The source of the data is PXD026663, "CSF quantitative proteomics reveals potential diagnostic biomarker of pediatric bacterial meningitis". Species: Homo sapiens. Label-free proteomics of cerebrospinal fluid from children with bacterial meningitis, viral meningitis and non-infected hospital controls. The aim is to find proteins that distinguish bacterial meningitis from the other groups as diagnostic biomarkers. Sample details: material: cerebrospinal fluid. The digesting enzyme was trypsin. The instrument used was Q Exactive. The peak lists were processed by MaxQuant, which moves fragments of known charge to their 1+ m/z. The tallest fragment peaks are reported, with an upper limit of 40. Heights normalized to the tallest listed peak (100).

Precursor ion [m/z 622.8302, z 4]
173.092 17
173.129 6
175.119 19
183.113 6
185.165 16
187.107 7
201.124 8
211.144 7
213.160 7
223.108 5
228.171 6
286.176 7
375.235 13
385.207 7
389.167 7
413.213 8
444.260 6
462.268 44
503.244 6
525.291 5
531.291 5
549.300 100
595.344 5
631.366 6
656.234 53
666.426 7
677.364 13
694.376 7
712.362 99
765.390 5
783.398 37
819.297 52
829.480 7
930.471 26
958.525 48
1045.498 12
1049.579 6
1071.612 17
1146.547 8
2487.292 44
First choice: VKVEPLYELVTATDFAYSSTVR (near certain)
Modified residues: none | Calculated monoisotopic mass: 2487.2897 Da | Mass error: +0.8 ppm | Intensity explained: 70% | Bonds covered: 14 of 21 | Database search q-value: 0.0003 | Organism: Homo sapiens | Observed mass: 2487.292 Da | Order taken from the database: V1-K2, V3-L6, V10-A12, T20-V21
Peaks accounted for:
175.119 y1
375.235 y3
462.268 y4
549.300 y5
712.362 y6
783.398 y7
930.471 y8
1045.498 y9
1146.547 y10
228.171 b2
666.426 b6
829.480 b7
958.525 b8
1071.612 b9
444.260 y4-18
531.291 y5-18
765.390 y7-18
211.144 b2-17
173.092 TA internal
173.129 VT-28 internal
183.113 VT-18 internal
185.165 LV-28 internal
201.124 VT internal
213.160 LV internal
389.167 TATD internal